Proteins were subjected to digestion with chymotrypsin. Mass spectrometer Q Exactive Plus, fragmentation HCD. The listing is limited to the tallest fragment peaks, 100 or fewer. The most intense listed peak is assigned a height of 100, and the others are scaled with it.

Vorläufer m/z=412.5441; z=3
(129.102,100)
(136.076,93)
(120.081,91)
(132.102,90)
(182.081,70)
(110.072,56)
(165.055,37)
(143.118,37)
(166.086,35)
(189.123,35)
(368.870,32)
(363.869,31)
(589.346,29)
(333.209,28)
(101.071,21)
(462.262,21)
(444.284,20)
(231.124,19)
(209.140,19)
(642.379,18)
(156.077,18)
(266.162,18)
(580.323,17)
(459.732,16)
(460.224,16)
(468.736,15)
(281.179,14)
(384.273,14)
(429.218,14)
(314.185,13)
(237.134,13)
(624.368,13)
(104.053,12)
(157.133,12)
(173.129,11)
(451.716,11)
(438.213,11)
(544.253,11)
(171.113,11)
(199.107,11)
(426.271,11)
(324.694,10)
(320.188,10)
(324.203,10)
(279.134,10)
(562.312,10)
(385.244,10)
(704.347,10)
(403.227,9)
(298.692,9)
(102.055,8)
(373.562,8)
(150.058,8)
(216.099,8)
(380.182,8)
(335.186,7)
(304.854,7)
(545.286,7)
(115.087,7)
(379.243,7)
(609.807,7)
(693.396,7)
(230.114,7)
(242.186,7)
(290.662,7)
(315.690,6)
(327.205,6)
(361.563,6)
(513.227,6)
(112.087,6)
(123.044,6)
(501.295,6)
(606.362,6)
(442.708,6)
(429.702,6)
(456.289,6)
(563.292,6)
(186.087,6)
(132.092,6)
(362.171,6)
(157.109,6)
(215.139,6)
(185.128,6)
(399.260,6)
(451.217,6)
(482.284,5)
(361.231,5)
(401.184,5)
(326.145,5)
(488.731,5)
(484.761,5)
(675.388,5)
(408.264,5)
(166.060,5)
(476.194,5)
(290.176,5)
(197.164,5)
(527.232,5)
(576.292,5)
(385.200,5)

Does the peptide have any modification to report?
No, none.

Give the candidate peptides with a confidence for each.
KHYFQNTQGL
Confidence: very high, 99%

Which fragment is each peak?
101.071,Q immonium
110.072,H immonium
120.081,F immonium
132.102,y1
136.076,Y immonium
171.113,y2-H2O
189.123,y2
266.162,b2
401.184,b6-NH3++
429.218,b3
451.217,b7-H2O++
451.716,b7-NH3++
460.224,b7++
544.253,b9-NH3++
576.292,b4
704.347,b5

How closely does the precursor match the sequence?
The mass error is +0.8 ppm, as the calculated m/z is 412.5438.

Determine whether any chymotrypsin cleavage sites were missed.
The sequence shows 2: after Y3 and F4.

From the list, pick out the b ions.
b2, b3, b4, b5 and b7.

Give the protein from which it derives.
ADP-ribosylation factor 4 (ARF4, P18085), residues 79 to 88.